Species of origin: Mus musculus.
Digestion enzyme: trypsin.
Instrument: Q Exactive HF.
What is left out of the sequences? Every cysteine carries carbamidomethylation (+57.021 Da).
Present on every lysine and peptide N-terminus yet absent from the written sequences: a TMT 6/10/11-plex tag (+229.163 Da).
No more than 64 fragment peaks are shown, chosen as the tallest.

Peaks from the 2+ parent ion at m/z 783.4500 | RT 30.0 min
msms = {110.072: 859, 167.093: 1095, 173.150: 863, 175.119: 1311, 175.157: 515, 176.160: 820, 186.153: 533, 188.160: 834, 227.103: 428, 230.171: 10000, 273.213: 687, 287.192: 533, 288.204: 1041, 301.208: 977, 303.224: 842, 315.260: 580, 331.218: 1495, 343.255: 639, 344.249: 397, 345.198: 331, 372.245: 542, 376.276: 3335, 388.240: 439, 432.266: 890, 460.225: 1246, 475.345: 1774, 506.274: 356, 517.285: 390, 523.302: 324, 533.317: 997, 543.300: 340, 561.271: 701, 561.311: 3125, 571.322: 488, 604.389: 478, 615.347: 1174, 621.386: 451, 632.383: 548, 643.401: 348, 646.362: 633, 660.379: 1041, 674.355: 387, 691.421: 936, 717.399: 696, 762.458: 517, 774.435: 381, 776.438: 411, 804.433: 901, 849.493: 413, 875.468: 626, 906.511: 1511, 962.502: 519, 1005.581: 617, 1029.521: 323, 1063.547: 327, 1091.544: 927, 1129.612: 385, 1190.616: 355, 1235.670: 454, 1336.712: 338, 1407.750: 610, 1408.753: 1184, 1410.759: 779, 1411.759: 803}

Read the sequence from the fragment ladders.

The uncharged mass of the precursor at m/z 783.4500 (2+) is 1564.885 Da.

Take water plus a proton (19.018) as the start and read the y series from the C-terminus:
y1 376.276: +357.258 = K(+229.16)
y2 475.345: +99.069 = V
y3 604.389: +129.044 = E
y4 691.421: +87.032 = S
y5 762.458: +71.037 = A
y6 849.493: +87.035 = S
y7 906.511: +57.018 = G
y8 1005.581: +99.070 = V
y10 1235.670: +230.089 = maybe E + T, or M + V; order not shown
Remainder from the last y ion to MH+: 330.22 = T with the terminal +229.16

b series | from N-terminus | start H+ (1.007):
b1 331.218: +330.211 = T with the terminal +229.16
b2 432.266: +101.048 = T
b3 561.311: +129.045 = E
b4 660.379: +99.068 = V
b5 717.399: +57.020 = G
b6 804.433: +87.034 = S
b7 875.468: +71.035 = A
b8 962.502: +87.034 = S
b9 1091.544: +129.042 = E
b10 1190.616: +99.072 = V
The last b ion falls 357.27 short of MH+ minus water, which corresponds to K(+229.16)

It matches TTEVGSASEVK, which is 1564.871 Da by calculation.

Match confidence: very likely, 90%
Peak labels: 230.171 -> whole tag, 376.276 -> y1, 561.311 -> b3, 475.345 -> y2, 906.511 -> y7, 331.218 -> b1, 660.379 -> b4, 533.317 -> a3, 691.421 -> y4, 1091.544 -> b9, 804.433 -> b6, 432.266 -> b2, 303.224 -> a1, 717.399 -> b5, 875.468 -> b7, 1005.581 -> y8, 632.383 -> a4, 962.502 -> b8, 762.458 -> y5, 604.389 -> y3, 1235.670 -> y10, 849.493 -> y6, 776.438 -> a6, 774.435 -> precursor-H2O++, 1190.616 -> b10, 543.300 -> b3-H2O, 1063.547 -> a9